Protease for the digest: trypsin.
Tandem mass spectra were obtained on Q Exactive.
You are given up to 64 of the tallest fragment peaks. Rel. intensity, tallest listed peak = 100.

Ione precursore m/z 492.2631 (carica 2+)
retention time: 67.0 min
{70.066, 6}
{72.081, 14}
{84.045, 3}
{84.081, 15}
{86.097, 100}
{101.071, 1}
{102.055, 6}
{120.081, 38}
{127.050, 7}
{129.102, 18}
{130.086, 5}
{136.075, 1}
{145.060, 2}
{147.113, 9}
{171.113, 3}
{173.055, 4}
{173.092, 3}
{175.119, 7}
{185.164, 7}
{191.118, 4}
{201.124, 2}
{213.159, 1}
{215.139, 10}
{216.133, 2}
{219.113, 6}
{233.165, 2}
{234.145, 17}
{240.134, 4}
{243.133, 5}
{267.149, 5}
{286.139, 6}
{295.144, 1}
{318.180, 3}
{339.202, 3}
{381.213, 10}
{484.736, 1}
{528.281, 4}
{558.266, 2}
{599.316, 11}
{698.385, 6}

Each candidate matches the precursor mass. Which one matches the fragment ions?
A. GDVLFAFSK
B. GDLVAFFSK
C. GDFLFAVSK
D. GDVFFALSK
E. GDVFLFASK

Selected: B, GDLVAFFSK. Matches (b and y ions) = 5 for A, 8 for B, 3 for C, 3 for D and 3 for E.

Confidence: 0.99
Annotation:
72.081 immonium V
84.081 immonium K-NH3
86.097 immonium L/I
120.081 immonium F
129.102 y1-H2O
130.086 y1-NH3
145.060 a2
147.113 y1
171.113 VA internal
173.055 b2
185.164 LV-CO internal
191.118 AF-CO internal
213.159 LV internal
216.133 y2-H2O
219.113 AF internal
234.145 y2
267.149 FF-CO internal
286.139 b3
295.144 FF internal
318.180 VAF internal
381.213 y3
528.281 y4
599.316 y5
698.385 y6